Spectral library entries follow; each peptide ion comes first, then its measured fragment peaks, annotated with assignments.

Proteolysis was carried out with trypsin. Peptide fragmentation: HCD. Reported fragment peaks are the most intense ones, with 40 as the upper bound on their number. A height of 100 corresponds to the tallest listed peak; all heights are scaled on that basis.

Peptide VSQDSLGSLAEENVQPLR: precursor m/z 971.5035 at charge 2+
1) 129.102 : 11
2) 136.076 : 20
3) 138.055 : 9
4) 157.133 : 8 int. LA-CO
5) 175.119 : 31 y1
6) 185.128 : 9 int. LA
7) 197.128 : 7
8) 201.124 : 8 int. SL
9) 214.155 : 7
10) 216.098 : 10 int. SQ
11) 244.093 : 14 int. QD
12) 331.125 : 22 int. SQD
13) 385.256 : 54 y3
14) 430.194 : 8 b4
15) 513.230 : 7
16) 513.315 : 20 y4
17) 593.305 : 8
18) 726.432 : 14 y6
19) 742.403 : 7
20) 855.471 : 17 y7
21) 869.438 : 13 b9-H2O
22) 869.757 : 7
23) 984.513 : 32 y8
24) 1055.549 : 66 y9
25) 1168.636 : 28 y10
26) 1173.596 : 7
27) 1174.585 : 13
28) 1198.466 : 11
29) 1255.662 : 30 y11
30) 1288.673 : 19
31) 1294.673 : 9 y12-H2O
32) 1303.641 : 8
33) 1304.614 : 8
34) 1312.689 : 100 y12
35) 1368.573 : 10
36) 1425.776 : 23 y13
37) 1483.794 : 11
38) 1512.809 : 18 y14
39) 1627.833 : 15 y15
40) 1628.813 : 13
Probability correct: 0.99

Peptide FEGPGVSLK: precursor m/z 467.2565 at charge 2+
1) 120.081 : 100 immonium F
2) 127.086 : 3 int. GP-CO
3) 129.102 : 8 y1-H2O
4) 130.087 : 3 y1-NH3
5) 147.113 : 8 y1
6) 155.081 : 3 int. GP
7) 173.128 : 2 int. SL-CO
8) 175.119 : 2
9) 186.091 : 7
10) 201.123 : 2 int. SL
11) 212.103 : 2 int. GPG
12) 249.123 : 53 a2
13) 260.197 : 4 y2
14) 277.119 : 18 b2
15) 283.177 : 5
16) 300.689 : 4 y6^2
17) 311.173 : 2 int. GPGV
18) 323.135 : 2
19) 334.140 : 3 b3
20) 347.229 : 14 y3
21) 370.209 : 2
22) 377.183 : 2
23) 394.210 : 3
24) 398.205 : 2
25) 446.298 : 2 y4
26) 457.730 : 3
27) 458.221 : 4
28) 483.294 : 2
29) 493.273 : 2
30) 501.316 : 2
31) 503.320 : 5 y5
32) 511.288 : 3
33) 519.290 : 2
34) 600.372 : 10 y6
35) 622.353 : 2
36) 639.384 : 4 y7-H2O
37) 657.394 : 61 y7
38) 660.273 : 3
39) 768.426 : 7 y8-H2O
40) 786.436 : 16 y8
Probability correct: 0.99

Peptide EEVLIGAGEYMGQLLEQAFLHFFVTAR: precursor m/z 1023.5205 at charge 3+
1) 120.081 : 17 immonium F
2) 129.102 : 10
3) 136.076 : 16 immonium Y
4) 175.120 : 29 y1
5) 199.181 : 13
6) 213.160 : 11 int. VL
7) 259.093 : 86 b2
8) 312.155 : 18
9) 340.151 : 47 b3-H2O
10) 347.203 : 18 y3
11) 358.161 : 100 b3
12) 443.250 : 11 a4
13) 453.232 : 21 b4-H2O
14) 471.245 : 42 b4
15) 593.345 : 25 y5
16) 740.406 : 27 y6
17) 877.473 : 45 y7
18) 907.399 : 11
19) 939.000 : 21 y16^2
20) 990.546 : 18 y8
21) 991.562 : 12
22) 1004.515 : 17 y17^2
23) 1086.566 : 20
24) 1137.621 : 26 y9
25) 1179.087 : 21 y20^2
26) 1208.671 : 26 y10
27) 1209.643 : 21
28) 1215.119 : 10
29) 1234.607 : 11 y22-NH3^2
30) 1243.119 : 50 y22^2
31) 1299.656 : 12 y23^2
32) 1334.603 : 18
33) 1336.721 : 32 y11
34) 1356.692 : 11
35) 1465.756 : 38 y12
36) 1467.769 : 18
37) 1578.844 : 30 y13
38) 1691.927 : 17 y14
39) 1692.921 : 23 y14 isotope
40) 1877.020 : 15 y16
Probability correct: 0.99